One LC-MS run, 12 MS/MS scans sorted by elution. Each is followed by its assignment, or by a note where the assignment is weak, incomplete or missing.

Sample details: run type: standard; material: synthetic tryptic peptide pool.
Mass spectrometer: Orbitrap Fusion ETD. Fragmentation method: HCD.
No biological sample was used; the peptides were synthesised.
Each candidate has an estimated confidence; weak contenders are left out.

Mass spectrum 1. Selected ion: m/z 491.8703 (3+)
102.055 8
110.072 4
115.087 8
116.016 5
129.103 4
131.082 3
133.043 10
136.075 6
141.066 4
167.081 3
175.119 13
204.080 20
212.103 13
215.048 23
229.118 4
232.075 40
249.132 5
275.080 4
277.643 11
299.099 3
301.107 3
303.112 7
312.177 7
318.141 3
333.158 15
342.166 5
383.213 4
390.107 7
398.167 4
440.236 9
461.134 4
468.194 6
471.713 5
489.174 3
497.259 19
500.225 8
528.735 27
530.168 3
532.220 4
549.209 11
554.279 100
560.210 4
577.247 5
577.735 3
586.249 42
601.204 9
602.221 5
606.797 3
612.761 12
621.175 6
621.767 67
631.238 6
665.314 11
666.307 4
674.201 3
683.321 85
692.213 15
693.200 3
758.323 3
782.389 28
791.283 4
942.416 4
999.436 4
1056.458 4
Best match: (+42.01)-MENGFTMC(+57.02)QTGR
Probability: 60%
Alternatives: none in contention
Ion assignments:
102.055 8 immonium E
110.072 4 ?
115.087 8 ?
116.016 5 ?
129.103 4 ?
131.082 3 ?
133.043 10 immonium C(cam)
136.075 6 ?
141.066 4 ?
167.081 3 ?
175.119 13 y1+
204.080 20 ?
212.103 13 ?
215.048 23 ?
229.118 4 ?
232.075 40 ?
249.132 5 ?
275.080 4 ?
277.643 11 ?
299.099 3 ?
301.107 3 ?
303.112 7 b2+
312.177 7 ?
318.141 3 ?
333.158 15 ?
342.166 5 ?
383.213 4 ?
390.107 7 ?
398.167 4 ?
440.236 9 ?
461.134 4 ?
468.194 6 ?
471.713 5 ?
489.174 3 ?
497.259 19 ?
500.225 8 ?
528.735 27 ?
530.168 3 ?
532.220 4 ?
549.209 11 ?
554.279 100 ?
560.210 4 ?
577.247 5 y10-H2O++
577.735 3 y10-NH3++
586.249 42 y10++
601.204 9 ?
602.221 5 ?
606.797 3 ?
612.761 12 ?
621.175 6 ?
621.767 67 ?
631.238 6 ?
665.314 11 ?
666.307 4 ?
674.201 3 ?
683.321 85 ?
692.213 15 ?
693.200 3 ?
758.323 3 ?
782.389 28 ?
791.283 4 ?
942.416 4 ?
999.436 4 ?
1056.458 4 ?

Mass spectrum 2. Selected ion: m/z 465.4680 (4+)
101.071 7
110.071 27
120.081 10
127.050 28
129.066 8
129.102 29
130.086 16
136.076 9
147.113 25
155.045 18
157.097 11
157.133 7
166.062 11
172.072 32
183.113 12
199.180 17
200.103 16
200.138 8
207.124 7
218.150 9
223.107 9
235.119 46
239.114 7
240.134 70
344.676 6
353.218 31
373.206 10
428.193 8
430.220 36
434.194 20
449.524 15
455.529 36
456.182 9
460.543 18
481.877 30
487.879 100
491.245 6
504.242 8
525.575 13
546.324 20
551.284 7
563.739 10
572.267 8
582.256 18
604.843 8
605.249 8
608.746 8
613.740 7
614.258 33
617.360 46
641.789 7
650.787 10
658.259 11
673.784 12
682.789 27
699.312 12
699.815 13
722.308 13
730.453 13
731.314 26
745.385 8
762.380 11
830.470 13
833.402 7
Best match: GNILPHTYC(+57.02)DHM(+15.99)SVAK
Probability: 99%
Alternatives: none in contention
Ion assignments:
101.071 7 ?
110.071 27 immonium H
120.081 10 ?
127.050 28 ?
129.066 8 ?
129.102 29 y1-H2O+
130.086 16 y1-NH3+
136.076 9 immonium Y
147.113 25 y1+
155.045 18 b2-NH3+
157.097 11 ?
157.133 7 ?
166.062 11 ?
172.072 32 b2+
183.113 12 ?
199.180 17 ?
200.103 16 ?
200.138 8 y2-H2O+
207.124 7 ?
218.150 9 y2+
223.107 9 ?
235.119 46 ?
239.114 7 ?
240.134 70 ?
344.676 6 y6++
353.218 31 ?
373.206 10 ?
428.193 8 ?
430.220 36 ?
434.194 20 ?
449.524 15 ?
455.529 36 y11+++
456.182 9 ?
460.543 18 ?
481.877 30 ?
487.879 100 y12+++
491.245 6 ?
504.242 8 ?
525.575 13 y13+++
546.324 20 ?
551.284 7 y5+
563.739 10 y9++
572.267 8 ?
582.256 18 y10-CH4SO++
604.843 8 ?
605.249 8 y10-H2O++
608.746 8 ?
613.740 7 ?
614.258 33 y10++
617.360 46 ?
641.789 7 ?
650.787 10 y11-CH4SO++
658.259 11 ?
673.784 12 y11-H2O++
682.789 27 y11++
699.312 12 y12-CH4SO++
699.815 13 y12-CH4SO++ 13C
722.308 13 y12-H2O++
730.453 13 ?
731.314 26 y12++
745.385 8 ?
762.380 11 ?
830.470 13 ?
833.402 7 ?

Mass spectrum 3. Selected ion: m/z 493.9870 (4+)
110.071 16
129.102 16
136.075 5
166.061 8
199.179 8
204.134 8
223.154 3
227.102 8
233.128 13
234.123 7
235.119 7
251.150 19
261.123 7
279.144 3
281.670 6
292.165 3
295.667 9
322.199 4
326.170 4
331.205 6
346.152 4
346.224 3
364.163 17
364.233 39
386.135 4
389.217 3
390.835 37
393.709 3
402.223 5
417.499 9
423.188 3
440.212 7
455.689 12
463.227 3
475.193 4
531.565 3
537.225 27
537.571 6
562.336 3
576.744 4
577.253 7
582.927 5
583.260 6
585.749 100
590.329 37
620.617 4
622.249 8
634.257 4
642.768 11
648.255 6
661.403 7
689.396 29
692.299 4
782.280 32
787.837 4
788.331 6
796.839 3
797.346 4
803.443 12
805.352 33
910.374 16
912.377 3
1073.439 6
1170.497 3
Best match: IIHPEVNPYKC(+57.02)EEC(+57.02)GK
Probability: 99%
Alternatives: none in contention
Ion assignments:
110.071 16 immonium H
129.102 16 y1-H2O+
136.075 5 immonium Y
166.061 8 ?
199.179 8 a2+
204.134 8 y2+
223.154 3 int(IH-CO)
227.102 8 int(PE)
233.128 13 int(PY-CO)
234.123 7 ?
235.119 7 int(HP)
251.150 19 int(IH)
261.123 7 int(PY)
279.144 3 ?
281.670 6 ?
292.165 3 int(YK)
295.667 9 b5++
322.199 4 ?
326.170 4 int(PEV)
331.205 6 ?
346.152 4 y3-H2O+
346.224 3 b3-H2O+
364.163 17 y3+
364.233 39 b3+
386.135 4 ?
389.217 3 int(PYK)
390.835 37 y9+++
393.709 3 b7-NH3++
402.223 5 b7++
417.499 9 ?
423.188 3 ?
440.212 7 int(PEVN)
455.689 12 y7++
463.227 3 int(HPEV)
475.193 4 y4-H2O+
531.565 3 ?
537.225 27 y8++
537.571 6 ?
562.336 3 a5+
576.744 4 y9-H2O++
577.253 7 ?
582.927 5 y14+++
583.260 6 y14+++ 13C
585.749 100 y9++
590.329 37 b5+
620.617 4 y15+++
622.249 8 y5+
634.257 4 y10-NH3++
642.768 11 y10++
648.255 6 ?
661.403 7 a6+
689.396 29 b6+
692.299 4 y11++
782.280 32 y6+
787.837 4 ?
788.331 6 ?
796.839 3 y13-NH3++
797.346 4 y13-NH3++ 13C
803.443 12 b7+
805.352 33 y13++
910.374 16 y7+
912.377 3 ?
1073.439 6 y8+
1170.497 3 y9+

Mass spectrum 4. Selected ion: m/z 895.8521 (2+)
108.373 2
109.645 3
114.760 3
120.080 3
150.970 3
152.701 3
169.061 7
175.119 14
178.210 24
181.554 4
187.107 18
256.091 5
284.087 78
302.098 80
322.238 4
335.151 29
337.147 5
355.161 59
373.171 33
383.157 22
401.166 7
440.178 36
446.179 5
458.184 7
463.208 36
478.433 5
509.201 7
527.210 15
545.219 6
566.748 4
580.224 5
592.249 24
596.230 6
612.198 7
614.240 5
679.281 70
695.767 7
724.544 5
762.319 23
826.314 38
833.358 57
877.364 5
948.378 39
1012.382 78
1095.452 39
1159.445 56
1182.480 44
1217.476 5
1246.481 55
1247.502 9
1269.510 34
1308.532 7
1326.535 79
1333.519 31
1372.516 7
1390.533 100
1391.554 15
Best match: EGDVGSSFDAM(+15.99)SEQC(+57.02)R
Probability: 99%
Alternatives: none in contention
Ion assignments:
108.373 2 ?
109.645 3 ?
114.760 3 ?
120.080 3 immonium F
150.970 3 ?
152.701 3 ?
169.061 7 b2-H2O+
175.119 14 y1+
178.210 24 ?
181.554 4 ?
187.107 18 ?
256.091 5 ?
284.087 78 b3-H2O+
302.098 80 b3+
322.238 4 ?
335.151 29 y2+
337.147 5 ?
355.161 59 ?
373.171 33 a4+
383.157 22 b4-H2O+
401.166 7 b4+
440.178 36 b5-H2O+
446.179 5 y3-NH3+
458.184 7 b5+
463.208 36 y3+
478.433 5 ?
509.201 7 ?
527.210 15 b6-H2O+
545.219 6 b6+
566.748 4 ?
580.224 5 y9++
592.249 24 y4+
596.230 6 ?
612.198 7 ?
614.240 5 b7-H2O+
679.281 70 y5+
695.767 7 y12++
724.544 5 ?
762.319 23 y6-CH4SO+
826.314 38 y6+
833.358 57 y7-CH4SO+
877.364 5 ?
948.378 39 y8-CH4SO+
1012.382 78 y8+
1095.452 39 y9-CH4SO+
1159.445 56 y9+
1182.480 44 y10-CH4SO+
1217.476 5 ?
1246.481 55 y10+
1247.502 9 y10+ 13C
1269.510 34 y11-CH4SO+
1308.532 7 ?
1326.535 79 y12-CH4SO+
1333.519 31 y11+
1372.516 7 y12-H2O+
1390.533 100 y12+
1391.554 15 y12+ 13C

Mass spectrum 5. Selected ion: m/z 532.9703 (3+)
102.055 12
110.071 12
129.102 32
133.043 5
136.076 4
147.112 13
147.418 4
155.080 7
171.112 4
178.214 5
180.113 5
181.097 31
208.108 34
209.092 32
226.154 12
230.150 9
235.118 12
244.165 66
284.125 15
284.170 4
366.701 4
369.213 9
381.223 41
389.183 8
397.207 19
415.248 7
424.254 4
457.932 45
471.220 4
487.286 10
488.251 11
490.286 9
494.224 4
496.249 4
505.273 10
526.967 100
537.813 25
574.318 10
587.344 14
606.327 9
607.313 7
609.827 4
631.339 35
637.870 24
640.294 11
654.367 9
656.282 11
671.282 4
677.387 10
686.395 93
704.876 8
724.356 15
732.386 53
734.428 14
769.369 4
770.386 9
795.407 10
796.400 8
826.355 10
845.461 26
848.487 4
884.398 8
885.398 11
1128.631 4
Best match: QPPTVTKITGGSSVPK
Probability: 99%
Alternatives: none in contention
Ion assignments:
102.055 12 ?
110.071 12 ?
129.102 32 y1-H2O+
133.043 5 ?
136.076 4 ?
147.112 13 y1+
147.418 4 ?
155.080 7 ?
171.112 4 ?
178.214 5 ?
180.113 5 ?
181.097 31 ?
208.108 34 b2-H2O+
209.092 32 b2-NH3+
226.154 12 y2-H2O+
230.150 9 int(TK)
235.118 12 ?
244.165 66 y2+
284.125 15 ?
284.170 4 ?
366.701 4 y8++
369.213 9 ?
381.223 41 ?
389.183 8 ?
397.207 19 ?
415.248 7 ?
424.254 4 b8-H2O++
457.932 45 y14+++
471.220 4 ?
487.286 10 y10++
488.251 11 ?
490.286 9 y15+++
494.224 4 ?
496.249 4 ?
505.273 10 b5-H2O+
526.967 100 p-H2O+++
537.813 25 y11++
574.318 10 y6+
587.344 14 y12++
606.327 9 b6-H2O+
607.313 7 b6-NH3+
609.827 4 ?
631.339 35 y7+
637.870 24 y13++
640.294 11 ?
654.367 9 ?
656.282 11 ?
671.282 4 ?
677.387 10 ?
686.395 93 y14++
704.876 8 ?
724.356 15 ?
732.386 53 y8+
734.428 14 ?
769.369 4 ?
770.386 9 ?
795.407 10 ?
796.400 8 ?
826.355 10 ?
845.461 26 ?
848.487 4 b8-NH3+
884.398 8 ?
885.398 11 ?
1128.631 4 ?

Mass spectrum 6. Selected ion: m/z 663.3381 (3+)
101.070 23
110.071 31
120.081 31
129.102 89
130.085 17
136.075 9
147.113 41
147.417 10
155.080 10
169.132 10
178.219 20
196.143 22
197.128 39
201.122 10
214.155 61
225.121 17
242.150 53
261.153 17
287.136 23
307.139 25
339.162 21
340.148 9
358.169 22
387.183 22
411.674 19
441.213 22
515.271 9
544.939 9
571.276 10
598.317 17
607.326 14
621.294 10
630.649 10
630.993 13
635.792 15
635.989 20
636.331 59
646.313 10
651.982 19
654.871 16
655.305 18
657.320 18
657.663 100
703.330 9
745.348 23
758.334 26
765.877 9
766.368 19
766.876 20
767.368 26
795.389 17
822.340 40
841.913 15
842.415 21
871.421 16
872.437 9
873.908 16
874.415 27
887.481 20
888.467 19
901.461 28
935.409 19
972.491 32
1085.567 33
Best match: QIDVKNNLQIHEDFM(+15.99)K
Probability: 90%
Alternatives: none in contention
Ion assignments:
101.070 23 a1+
110.071 31 immonium H
120.081 31 immonium F
129.102 89 y1-H2O+
130.085 17 y1-NH3+
136.075 9 ?
147.113 41 y1+
147.417 10 ?
155.080 10 ?
169.132 10 ?
178.219 20 ?
196.143 22 ?
197.128 39 ?
201.122 10 ?
214.155 61 a2+
225.121 17 b2-NH3+
242.150 53 b2+
261.153 17 ?
287.136 23 ?
307.139 25 ?
339.162 21 b3-H2O+
340.148 9 b3-NH3+
358.169 22 ?
387.183 22 ?
411.674 19 y6++
441.213 22 y3+
515.271 9 ?
544.939 9 ?
571.276 10 ?
598.317 17 ?
607.326 14 ?
621.294 10 y5-CH4SO+
630.649 10 ?
630.993 13 ?
635.792 15 ?
635.989 20 ?
636.331 59 ?
646.313 10 ?
651.982 19 ?
654.871 16 ?
655.305 18 ?
657.320 18 p-H2O+++
657.663 100 p-NH3+++
703.330 9 ?
745.348 23 ?
758.334 26 y6-CH4SO+
765.877 9 b13-NH3++
766.368 19 ?
766.876 20 y12++
767.368 26 y12++ 13C
795.389 17 b7-NH3+
822.340 40 y6+
841.913 15 y14-CH4SO++
842.415 21 y14-CH4SO++ 13C
871.421 16 y7-CH4SO+
872.437 9 y7-CH4SO+ 13C
873.908 16 y14++
874.415 27 y14++ 13C
887.481 20 ?
888.467 19 ?
901.461 28 ?
935.409 19 y7+
972.491 32 ?
1085.567 33 ?

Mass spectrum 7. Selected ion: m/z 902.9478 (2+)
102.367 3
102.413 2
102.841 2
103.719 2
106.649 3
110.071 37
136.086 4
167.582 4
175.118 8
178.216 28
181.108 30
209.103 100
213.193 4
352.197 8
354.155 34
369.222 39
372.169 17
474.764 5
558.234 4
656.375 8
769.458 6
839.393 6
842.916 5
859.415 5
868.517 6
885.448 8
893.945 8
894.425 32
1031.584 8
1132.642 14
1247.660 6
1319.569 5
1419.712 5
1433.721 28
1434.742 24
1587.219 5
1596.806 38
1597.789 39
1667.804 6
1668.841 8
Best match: HAYGEDTYVISTVPPR
Probability: 99%
Alternatives: none in contention
Ion assignments:
102.367 3 ?
102.413 2 ?
102.841 2 ?
103.719 2 ?
106.649 3 ?
110.071 37 immonium H
136.086 4 ?
167.582 4 ?
175.118 8 y1+
178.216 28 ?
181.108 30 a2+
209.103 100 b2+
213.193 4 ?
352.197 8 y3-NH3+
354.155 34 b3-H2O+
369.222 39 y3+
372.169 17 b3+
474.764 5 ?
558.234 4 b5+
656.375 8 y6+
769.458 6 y7+
839.393 6 ?
842.916 5 ?
859.415 5 ?
868.517 6 y8+
885.448 8 ?
893.945 8 p-H2O++
894.425 32 p-NH3++
1031.584 8 y9+
1132.642 14 y10+
1247.660 6 y11+
1319.569 5 b12-H2O+
1419.712 5 ?
1433.721 28 y13+
1434.742 24 y13+ 13C
1587.219 5 ?
1596.806 38 y14+
1597.789 39 y14+ 13C
1667.804 6 y15+
1668.841 8 ?

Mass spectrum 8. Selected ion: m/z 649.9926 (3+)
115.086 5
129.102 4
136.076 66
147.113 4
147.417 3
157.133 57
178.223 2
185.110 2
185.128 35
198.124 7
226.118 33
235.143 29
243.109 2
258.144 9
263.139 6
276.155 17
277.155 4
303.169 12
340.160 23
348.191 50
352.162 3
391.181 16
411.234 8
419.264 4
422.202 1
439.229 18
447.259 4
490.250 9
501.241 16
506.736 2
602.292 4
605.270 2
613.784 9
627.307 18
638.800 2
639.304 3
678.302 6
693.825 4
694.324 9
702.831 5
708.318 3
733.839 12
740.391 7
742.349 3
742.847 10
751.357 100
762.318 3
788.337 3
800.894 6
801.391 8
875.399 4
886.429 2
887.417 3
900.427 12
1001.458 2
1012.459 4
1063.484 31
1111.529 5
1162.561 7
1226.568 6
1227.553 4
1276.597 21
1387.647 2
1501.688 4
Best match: AIYVPQNVYC(+57.02)IHVDEK
Probability: 99%
Alternatives: none in contention
Ion assignments:
115.086 5 ?
129.102 4 y1-H2O+
136.076 66 immonium Y
147.113 4 y1+
147.417 3 ?
157.133 57 a2+
178.223 2 ?
185.110 2 ?
185.128 35 b2+
198.124 7 int(PQ-CO)
226.118 33 int(PQ)
235.143 29 int(YV-CO)
243.109 2 int(QN)
258.144 9 y2-H2O+
263.139 6 int(YV)
276.155 17 y2+
277.155 4 int(IY)
303.169 12 ?
340.160 23 int(PQN)
348.191 50 b3+
352.162 3 int(HVD)
391.181 16 y3+
411.234 8 ?
419.264 4 a4+
422.202 1 ?
439.229 18 int(VPQN)
447.259 4 b4+
490.250 9 y4+
501.241 16 ?
506.736 2 ?
602.292 4 int(PQNVY)
605.270 2 ?
613.784 9 ?
627.307 18 y5+
638.800 2 y10++
639.304 3 ?
678.302 6 ?
693.825 4 y11-H2O++
694.324 9 y11-NH3++
702.831 5 y11++
708.318 3 ?
733.839 12 ?
740.391 7 y6+
742.349 3 y12-H2O++
742.847 10 y12-NH3++
751.357 100 y12++
762.318 3 int(PQNVYC(+57.02))
788.337 3 ?
800.894 6 y13++
801.391 8 y13++ 13C
875.399 4 ?
886.429 2 ?
887.417 3 ?
900.427 12 y7+
1001.458 2 ?
1012.459 4 ?
1063.484 31 y8+
1111.529 5 ?
1162.561 7 y9+
1226.568 6 ?
1227.553 4 ?
1276.597 21 y10+
1387.647 2 ?
1501.688 4 ?

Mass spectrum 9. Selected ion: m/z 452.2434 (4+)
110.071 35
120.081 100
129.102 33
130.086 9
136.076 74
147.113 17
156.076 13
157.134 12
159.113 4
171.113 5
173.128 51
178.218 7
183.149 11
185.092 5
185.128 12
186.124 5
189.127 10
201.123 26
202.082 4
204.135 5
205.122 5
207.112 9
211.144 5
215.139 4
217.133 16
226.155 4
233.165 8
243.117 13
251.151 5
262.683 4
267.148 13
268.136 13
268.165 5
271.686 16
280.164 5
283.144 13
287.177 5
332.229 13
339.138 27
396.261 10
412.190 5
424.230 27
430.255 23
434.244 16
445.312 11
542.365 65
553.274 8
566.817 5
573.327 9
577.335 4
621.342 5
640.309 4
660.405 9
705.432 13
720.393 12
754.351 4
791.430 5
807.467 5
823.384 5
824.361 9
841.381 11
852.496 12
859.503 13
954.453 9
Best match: SNTHISNSLFYPLGKK
Probability: 99%
Alternatives: none in contention
Ion assignments:
110.071 35 immonium H
120.081 100 immonium F
129.102 33 y1-H2O+
130.086 9 y1-NH3+
136.076 74 immonium Y
147.113 17 y1+
156.076 13 ?
157.134 12 ?
159.113 4 ?
171.113 5 int(LG)
173.128 51 int(IS-CO)
178.218 7 ?
183.149 11 int(PL-CO)
185.092 5 ?
185.128 12 ?
186.124 5 int(GK)
189.127 10 ?
201.123 26 int(IS)
202.082 4 b2+
204.135 5 ?
205.122 5 ?
207.112 9 ?
211.144 5 int(PL)
215.139 4 ?
217.133 16 ?
226.155 4 ?
233.165 8 ?
243.117 13 ?
251.151 5 int(HI)
262.683 4 ?
267.148 13 ?
268.136 13 b5-H2O++
268.165 5 int(PLG)
271.686 16 y5++
280.164 5 ?
283.144 13 ?
287.177 5 ?
332.229 13 y3+
339.138 27 ?
396.261 10 int(PLGK)
412.190 5 b8-H2O++
424.230 27 int(LFY)
430.255 23 ?
434.244 16 ?
445.312 11 y4+
542.365 65 y5+
553.274 8 b5+
566.817 5 ?
573.327 9 ?
577.335 4 ?
621.342 5 ?
640.309 4 b6+
660.405 9 ?
705.432 13 y6+
720.393 12 ?
754.351 4 b7+
791.430 5 ?
807.467 5 ?
823.384 5 ?
824.361 9 b8-NH3+
841.381 11 b8+
852.496 12 y7+
859.503 13 ?
954.453 9 b9+

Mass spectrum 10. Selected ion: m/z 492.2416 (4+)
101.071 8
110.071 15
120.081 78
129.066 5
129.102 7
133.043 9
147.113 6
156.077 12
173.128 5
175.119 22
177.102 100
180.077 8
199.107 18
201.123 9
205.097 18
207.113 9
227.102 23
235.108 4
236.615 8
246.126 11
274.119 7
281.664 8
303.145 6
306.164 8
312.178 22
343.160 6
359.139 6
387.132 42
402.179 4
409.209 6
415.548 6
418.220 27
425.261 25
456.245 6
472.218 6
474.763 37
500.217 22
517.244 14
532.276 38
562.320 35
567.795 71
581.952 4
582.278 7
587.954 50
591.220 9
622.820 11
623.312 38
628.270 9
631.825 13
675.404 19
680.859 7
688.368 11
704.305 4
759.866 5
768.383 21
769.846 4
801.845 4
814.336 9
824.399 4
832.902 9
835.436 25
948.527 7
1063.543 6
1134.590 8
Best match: GFPEC(+57.02)LQADIC(+57.02)LHLHR
Probability: 99%
Alternatives: none in contention
Ion assignments:
101.071 8 immonium Q
110.071 15 immonium H
120.081 78 immonium F
129.066 5 ?
129.102 7 ?
133.043 9 immonium C(cam)
147.113 6 ?
156.077 12 ?
173.128 5 ?
175.119 22 y1+
177.102 100 a2+
180.077 8 ?
199.107 18 int(PE-CO)
201.123 9 ?
205.097 18 b2+
207.113 9 ?
227.102 23 int(PE)
235.108 4 ?
236.615 8 ?
246.126 11 int(C(+57.02)L-CO)
274.119 7 int(C(+57.02)L)
281.664 8 y4++
303.145 6 ?
306.164 8 ?
312.178 22 y2+
343.160 6 ?
359.139 6 ?
387.132 42 int(PEC(+57.02))
402.179 4 int(C(+57.02)LQ)
409.209 6 ?
415.548 6 ?
418.220 27 y6++
425.261 25 y3+
456.245 6 ?
472.218 6 ?
474.763 37 y7++
500.217 22 int(PEC(+57.02)L)
517.244 14 ?
532.276 38 y8++
562.320 35 y4+
567.795 71 y9++
581.952 4 ?
582.278 7 ?
587.954 50 y14+++
591.220 9 b5+
622.820 11 y10-H2O++
623.312 38 y10-NH3++
628.270 9 int(PEC(+57.02)LQ)
631.825 13 y10++
675.404 19 y5+
680.859 7 ?
688.368 11 y11++
704.305 4 b6+
759.866 5 y12-NH3++
768.383 21 y12++
769.846 4 ?
801.845 4 ?
814.336 9 ?
824.399 4 ?
832.902 9 y13++
835.436 25 y6+
948.527 7 y7+
1063.543 6 y8+
1134.590 8 y9+

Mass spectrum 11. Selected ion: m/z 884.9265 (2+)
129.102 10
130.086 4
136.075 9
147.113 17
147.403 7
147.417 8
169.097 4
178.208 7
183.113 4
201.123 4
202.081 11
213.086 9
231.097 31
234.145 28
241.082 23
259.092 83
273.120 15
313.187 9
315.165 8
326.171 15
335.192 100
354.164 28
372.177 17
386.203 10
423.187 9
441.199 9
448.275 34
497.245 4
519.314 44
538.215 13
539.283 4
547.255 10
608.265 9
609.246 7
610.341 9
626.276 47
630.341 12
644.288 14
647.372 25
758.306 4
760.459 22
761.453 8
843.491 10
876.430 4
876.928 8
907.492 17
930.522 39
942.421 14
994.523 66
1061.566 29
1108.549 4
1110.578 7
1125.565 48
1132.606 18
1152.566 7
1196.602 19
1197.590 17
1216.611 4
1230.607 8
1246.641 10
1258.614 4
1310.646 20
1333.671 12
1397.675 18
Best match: EELSNAMSM(+15.99)IQAITSK
Probability: 99%
Alternatives: none in contention
Ion assignments:
129.102 10 y1-H2O+
130.086 4 y1-NH3+
136.075 9 ?
147.113 17 y1+
147.403 7 ?
147.417 8 ?
169.097 4 ?
178.208 7 ?
183.113 4 int(LS-H2O)
201.123 4 int(LS)
202.081 11 int(SN)
213.086 9 ?
231.097 31 a2+
234.145 28 y2+
241.082 23 b2-H2O+
259.092 83 b2+
273.120 15 int(SNA)
313.187 9 int(IQA)
315.165 8 int(LSN)
326.171 15 ?
335.192 100 y3+
354.164 28 b3-H2O+
372.177 17 b3+
386.203 10 int(LSNA)
423.187 9 ?
441.199 9 b4-H2O+
448.275 34 y4+
497.245 4 ?
519.314 44 y5+
538.215 13 ?
539.283 4 ?
547.255 10 ?
608.265 9 ?
609.246 7 ?
610.341 9 ?
626.276 47 b6-H2O+
630.341 12 y6-NH3+
644.288 14 b6+
647.372 25 y6+
758.306 4 b7-NH3+
760.459 22 y7+
761.453 8 y7+ 13C
843.491 10 y8-CH4SO+
876.430 4 ?
876.928 8 ?
907.492 17 y8+
930.522 39 y9-CH4SO+
942.421 14 ?
994.523 66 y9+
1061.566 29 y10-CH4SO+
1108.549 4 ?
1110.578 7 ?
1125.565 48 y10+
1132.606 18 y11-CH4SO+
1152.566 7 ?
1196.602 19 y11+
1197.590 17 y11+ 13C
1216.611 4 ?
1230.607 8 ?
1246.641 10 y12-CH4SO+
1258.614 4 ?
1310.646 20 y12+
1333.671 12 y13-CH4SO+
1397.675 18 y13+

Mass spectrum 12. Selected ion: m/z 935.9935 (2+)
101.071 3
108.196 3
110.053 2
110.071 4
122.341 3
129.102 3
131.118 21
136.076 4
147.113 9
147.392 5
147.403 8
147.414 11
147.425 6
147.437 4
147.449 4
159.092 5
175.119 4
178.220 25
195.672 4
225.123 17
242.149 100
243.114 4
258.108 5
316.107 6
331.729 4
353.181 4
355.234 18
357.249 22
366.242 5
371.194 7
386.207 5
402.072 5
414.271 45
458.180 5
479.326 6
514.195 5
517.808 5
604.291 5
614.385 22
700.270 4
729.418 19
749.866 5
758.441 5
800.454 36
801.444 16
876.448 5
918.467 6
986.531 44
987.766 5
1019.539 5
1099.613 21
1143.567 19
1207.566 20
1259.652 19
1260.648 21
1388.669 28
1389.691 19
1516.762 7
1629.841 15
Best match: LQLQEC(+57.02)LWADSLGPLK
Probability: 99%
Alternatives: none in contention
Ion assignments:
101.071 3 immonium Q
108.196 3 ?
110.053 2 ?
110.071 4 ?
122.341 3 ?
129.102 3 y1-H2O+
131.118 21 ?
136.076 4 ?
147.113 9 y1+
147.392 5 ?
147.403 8 ?
147.414 11 ?
147.425 6 ?
147.437 4 ?
147.449 4 ?
159.092 5 immonium W
175.119 4 ?
178.220 25 ?
195.672 4 ?
225.123 17 b2-NH3+
242.149 100 b2+
243.114 4 ?
258.108 5 int(QE)
316.107 6 ?
331.729 4 ?
353.181 4 int(LQE-H2O)
355.234 18 b3+
357.249 22 y3+
366.242 5 ?
371.194 7 int(LQE)
386.207 5 ?
402.072 5 ?
414.271 45 y4+
458.180 5 ?
479.326 6 ?
514.195 5 ?
517.808 5 ?
604.291 5 ?
614.385 22 y6+
700.270 4 ?
729.418 19 y7+
749.866 5 y13-H2O++
758.441 5 ?
800.454 36 y8+
801.444 16 y8+ 13C
876.448 5 ?
918.467 6 ?
986.531 44 y9+
987.766 5 ?
1019.539 5 ?
1099.613 21 y10+
1143.567 19 ?
1207.566 20 ?
1259.652 19 y11+
1260.648 21 y11+ 13C
1388.669 28 y12+
1389.691 19 y12+ 13C
1516.762 7 y13+
1629.841 15 y14+